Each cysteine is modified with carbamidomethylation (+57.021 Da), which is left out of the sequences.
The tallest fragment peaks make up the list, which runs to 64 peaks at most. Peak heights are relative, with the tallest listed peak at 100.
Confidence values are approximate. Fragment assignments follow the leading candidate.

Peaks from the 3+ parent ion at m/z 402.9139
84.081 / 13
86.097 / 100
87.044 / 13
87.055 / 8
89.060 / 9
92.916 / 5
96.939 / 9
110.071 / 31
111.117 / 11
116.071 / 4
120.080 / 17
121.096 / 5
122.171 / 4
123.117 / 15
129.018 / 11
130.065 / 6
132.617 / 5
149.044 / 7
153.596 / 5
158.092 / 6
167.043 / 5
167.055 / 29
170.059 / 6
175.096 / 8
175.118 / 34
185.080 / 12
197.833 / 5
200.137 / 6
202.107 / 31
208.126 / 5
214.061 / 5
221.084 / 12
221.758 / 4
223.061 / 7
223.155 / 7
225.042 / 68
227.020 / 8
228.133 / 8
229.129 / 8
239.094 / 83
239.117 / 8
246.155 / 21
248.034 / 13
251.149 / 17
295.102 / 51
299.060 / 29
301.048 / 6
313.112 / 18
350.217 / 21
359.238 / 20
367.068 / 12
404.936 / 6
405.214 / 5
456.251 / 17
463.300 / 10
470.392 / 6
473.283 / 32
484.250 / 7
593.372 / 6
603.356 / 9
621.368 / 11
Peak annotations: 175.118 (y1 +R), 246.155 (y2 +A), 359.238 (y3 +L), 473.283 (y4 +N), 350.217 (b3 +VLH), 463.300 (b4 +L), 621.368 (b6 +SA), 158.092 (y1-NH3), 229.129 (y2-NH3), 456.251 (y4-NH3), 603.356 (b6-H2O), 593.372 (a6), 86.097 (Imm-L/I), 87.055 (Imm-N), 110.071 (Imm-H)
Match: VLHLSALNLAR
Confidence in the match: 99%
PTMs: none; Theoretical neutral mass: 1205.7244 Da; Precursor error: -3.8 ppm; Bond coverage: 7 of 10; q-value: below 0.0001; Protein's organism: Nitrospira moscoviensis; Residues the ladder does not order: V1-H3, S5-A6

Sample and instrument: Sample organism: Nitrospira moscoviensis. Proteolytic enzyme: trypsin. Spectrometer: Q Exactive.